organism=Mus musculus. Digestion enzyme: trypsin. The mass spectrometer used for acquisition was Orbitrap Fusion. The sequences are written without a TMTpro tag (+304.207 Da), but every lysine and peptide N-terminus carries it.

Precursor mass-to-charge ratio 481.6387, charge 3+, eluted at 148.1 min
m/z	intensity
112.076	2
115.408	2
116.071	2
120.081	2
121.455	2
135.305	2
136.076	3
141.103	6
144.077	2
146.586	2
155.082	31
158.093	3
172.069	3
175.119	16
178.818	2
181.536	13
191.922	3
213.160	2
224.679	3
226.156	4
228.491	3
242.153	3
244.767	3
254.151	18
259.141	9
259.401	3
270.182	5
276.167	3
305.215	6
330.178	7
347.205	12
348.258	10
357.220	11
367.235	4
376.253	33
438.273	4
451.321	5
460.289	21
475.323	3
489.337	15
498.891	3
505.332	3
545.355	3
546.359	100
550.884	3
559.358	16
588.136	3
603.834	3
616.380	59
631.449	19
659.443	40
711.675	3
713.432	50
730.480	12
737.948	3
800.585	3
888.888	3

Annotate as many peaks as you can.
175.12 → y1
276.17 → y2
347.21 → y3
460.29 → y4
559.36 → y5
616.38 → y6
713.43 → y7
357.22 → y7++
376.25 → b1
489.34 → b2
546.36 → b3
659.44 → b4
730.48 → b5
158.09 → y1-NH3
259.14 → y2-NH3
330.18 → y3-NH3
348.26 → a1
631.45 → a4
155.08 → int. PG
213.16 → int. VL
254.15 → int. PGV
270.18 → int. GVL
367.24 → int. PGVL
438.27 → int. PGVLA
305.22 → cleaved tag

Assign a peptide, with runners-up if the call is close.
ALGLAPGVLATR (very high, 99%)

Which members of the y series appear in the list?
y1, y2, y3, y4, y5, y6 and y7.

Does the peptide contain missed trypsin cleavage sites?
No missed cleavages.

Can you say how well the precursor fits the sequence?
Error in ppm: +0.1 (calculated m/z 481.6387).